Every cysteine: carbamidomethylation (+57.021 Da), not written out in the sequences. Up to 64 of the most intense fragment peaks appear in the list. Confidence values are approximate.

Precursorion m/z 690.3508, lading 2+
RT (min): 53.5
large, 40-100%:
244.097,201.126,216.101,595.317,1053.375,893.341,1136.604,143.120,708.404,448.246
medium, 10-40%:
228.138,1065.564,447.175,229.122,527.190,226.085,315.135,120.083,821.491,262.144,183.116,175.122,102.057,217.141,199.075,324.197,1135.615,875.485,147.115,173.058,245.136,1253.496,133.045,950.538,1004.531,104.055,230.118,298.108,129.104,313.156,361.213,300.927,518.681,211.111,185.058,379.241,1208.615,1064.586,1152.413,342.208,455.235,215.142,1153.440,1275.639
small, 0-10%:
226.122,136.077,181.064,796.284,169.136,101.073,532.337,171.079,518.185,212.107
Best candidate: NEADQ[Deamidated]LIFSVDK
Certainty: near certain
Mods: deamidation on Q5; Calculated mass: 1378.6616 Da; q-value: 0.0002; From protein: Chaperone protein DnaK (dnaK, A0A1D2KP24); Location: 507-518; Taxon: Brochothrix thermosphacta; Measured neutral mass: 1378.687 Da
Peak identities: immonium E at 102.06, immonium F at 120.08, y1-H2O at 129.10, y1 at 147.12, a2 at 216.10, b2-H2O at 226.09, b2 at 244.10, y2 at 262.14, b3-NH3 at 298.11, b3 at 315.14, y3 at 361.21, y4 at 448.25, y5 at 595.32, y6 at 708.40, y7 at 821.49, y8 at 950.54, y9 at 1065.56, y10 at 1136.60

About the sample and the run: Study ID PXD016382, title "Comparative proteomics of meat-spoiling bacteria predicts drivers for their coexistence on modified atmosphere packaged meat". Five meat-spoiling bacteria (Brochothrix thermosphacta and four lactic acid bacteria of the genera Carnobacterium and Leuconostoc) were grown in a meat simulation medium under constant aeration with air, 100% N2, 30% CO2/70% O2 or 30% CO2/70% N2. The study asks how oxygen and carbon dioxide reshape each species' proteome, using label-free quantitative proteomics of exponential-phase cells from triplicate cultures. The peptides come from proteins digested with trypsin. The instrument was Q Exactive HF-X, and the fragmentation method was HCD.